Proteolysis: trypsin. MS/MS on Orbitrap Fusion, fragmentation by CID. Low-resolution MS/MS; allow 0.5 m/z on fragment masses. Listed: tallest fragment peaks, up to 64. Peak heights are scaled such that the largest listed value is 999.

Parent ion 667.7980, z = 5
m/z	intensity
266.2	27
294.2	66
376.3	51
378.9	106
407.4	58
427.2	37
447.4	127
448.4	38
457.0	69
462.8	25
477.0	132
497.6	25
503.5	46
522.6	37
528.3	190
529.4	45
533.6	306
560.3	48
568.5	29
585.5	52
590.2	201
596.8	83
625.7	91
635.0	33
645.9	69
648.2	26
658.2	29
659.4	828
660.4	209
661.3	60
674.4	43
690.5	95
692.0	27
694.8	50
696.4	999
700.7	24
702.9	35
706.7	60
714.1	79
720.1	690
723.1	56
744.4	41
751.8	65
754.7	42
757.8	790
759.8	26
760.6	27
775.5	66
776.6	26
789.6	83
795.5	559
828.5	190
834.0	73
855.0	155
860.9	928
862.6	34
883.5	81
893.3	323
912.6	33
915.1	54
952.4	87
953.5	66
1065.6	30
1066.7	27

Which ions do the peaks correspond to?
376.3 y(1) +K(tmt), 447.4 y(2) +A, 560.3 y(3) +L, 674.4 y(4) +N, 775.5 y(5) +T, 912.6 y(6) +H, 696.4 y(16)^3+, 720.1 y(17)^3+ +A, 757.8 y(18)^3+ +L, 795.5 y(19)^3+ +L, 828.5 y(20)^3+ +V, 893.3 y(22)^3+ +PP, 528.3 b(3) +(tmt)-QVA, 659.4 b(4) +M, 378.9 b(5)^2+ +P, 952.4 b(7) +PV, 477.0 b(7)^2+, 1065.6 b(8) +L, 533.6 b(8)^2+, 590.2 b(9)^2+ +L, 625.7 b(10)^2+ +A, 860.9 y(13)^2+ or y(21)^3+, 448.4 y(2) M+1, 529.4 b(3) M+1, 660.4 b(4) M+1, 776.6 y(5) M+1, 953.5 b(7) M+1

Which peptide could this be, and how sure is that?
(tmt)-QVAMPPVLLAPIRPDIVHFVHTNLAK(tmt), confident, 99%

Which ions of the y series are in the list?
y1, y2, y3, y4, y5, y6, y16, y17, y18, y19, y20 and y22.

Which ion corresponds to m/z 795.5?
The ion observed at m/z 795.5 is y(19)^3+. It represents the last 19 residues (LLAPIRPDIVHFVHTNLAK), charge 3+.

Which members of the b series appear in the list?
b3, b4, b5, b7, b8, b9 and b10.